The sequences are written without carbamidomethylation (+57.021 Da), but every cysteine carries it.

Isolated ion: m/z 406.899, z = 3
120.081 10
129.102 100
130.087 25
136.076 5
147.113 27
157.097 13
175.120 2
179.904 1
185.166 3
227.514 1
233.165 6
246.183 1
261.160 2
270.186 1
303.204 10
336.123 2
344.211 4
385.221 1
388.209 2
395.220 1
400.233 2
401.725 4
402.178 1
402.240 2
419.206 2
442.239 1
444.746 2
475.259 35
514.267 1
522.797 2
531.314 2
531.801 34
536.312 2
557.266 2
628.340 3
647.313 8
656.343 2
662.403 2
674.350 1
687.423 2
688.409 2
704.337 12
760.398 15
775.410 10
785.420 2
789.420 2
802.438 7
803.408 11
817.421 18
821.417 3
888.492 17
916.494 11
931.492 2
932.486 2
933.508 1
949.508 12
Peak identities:
120.081,immonium F
129.102,a2
130.087,y1-NH3
147.113,y1
157.097,b2
233.165,internal IF-CO
246.183,y2
261.160,internal IF
270.186,b3
303.204,y3
344.211,y6++
385.221,internal DRI
401.725,y7++
419.206,internal FDR
442.239,internal RIN[Deamidated]G
475.259,y8++
514.267,b5-H2O
522.797,y9-H2O++
531.314,y5
531.801,y9++
687.423,y6
785.420,y7-NH3
802.438,y7
888.492,a8
916.494,b8
931.492,y8-H2O
932.486,y8-NH3
949.508,y8
Proposed sequence: GVIFDRIN[Deamidated]GVK
Conf.: 90%
Formula: C55H91N15O16
Share of listed intensity explained: 74%
Bond coverage: 8 of 10
Observed mass: 1217.675 Da
Order not fixed by the main ion series: G1-V2, I7-N8

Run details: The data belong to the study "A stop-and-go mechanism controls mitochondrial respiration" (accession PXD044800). Sampled organism(s): Saccharomyces cerevisiae. The sample: material: mitochondria. Proteolysis: trypsin. MS used: Orbitrap Exploris 480.